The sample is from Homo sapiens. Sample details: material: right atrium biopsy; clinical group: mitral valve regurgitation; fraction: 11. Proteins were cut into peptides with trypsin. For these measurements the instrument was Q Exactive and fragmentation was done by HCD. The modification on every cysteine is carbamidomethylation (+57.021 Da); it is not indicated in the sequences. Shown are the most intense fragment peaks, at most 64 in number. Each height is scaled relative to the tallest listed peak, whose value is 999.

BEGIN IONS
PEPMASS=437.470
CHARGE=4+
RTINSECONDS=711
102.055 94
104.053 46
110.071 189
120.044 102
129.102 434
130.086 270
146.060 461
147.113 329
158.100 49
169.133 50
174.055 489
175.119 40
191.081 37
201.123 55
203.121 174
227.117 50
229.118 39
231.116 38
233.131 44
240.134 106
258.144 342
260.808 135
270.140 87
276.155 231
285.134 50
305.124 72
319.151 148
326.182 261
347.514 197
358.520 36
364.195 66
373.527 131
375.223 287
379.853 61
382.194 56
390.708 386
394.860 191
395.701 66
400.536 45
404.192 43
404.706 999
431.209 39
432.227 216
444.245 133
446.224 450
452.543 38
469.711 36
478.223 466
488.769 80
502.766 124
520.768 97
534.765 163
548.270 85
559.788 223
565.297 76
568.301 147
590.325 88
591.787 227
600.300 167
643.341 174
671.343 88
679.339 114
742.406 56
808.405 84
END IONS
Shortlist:
1. RKEQEHM[+15.9949]INW[+3.9949]VEK, probability 90%
Modifications: oxidation on M7 and oxidation to kynurenine on W10 | Calculated mass: 1745.8519 Da | Cleavages seen: 8 of 12 | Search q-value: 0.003 | Species: Homo sapiens
Marked peaks: b6++ = 404.706, b7++ = 478.223, y1-H2O = 129.102, y2-H2O = 258.144, y1 = 147.113, y3 = 375.223, y1-NH3 = 130.086, y2 = 276.155, b9++ = 591.787, b9+++ = 394.860, immonium H = 110.071, b8++ = 534.765, b7+++ = 319.151, y5 = 679.339, immonium E = 102.055, b5 = 671.343, b6+++ = 270.140, y4-NH3 = 548.270, b6 = 808.405, y4 = 565.297, int(NW[+3.9949]) = 305.124, b6-H2O++ = 395.701, int(VE-CO) = 201.123, immonium M = 104.053, int(NW[+3.9949]V) = 404.192, int(VE) = 229.118, b7-NH3++ = 469.711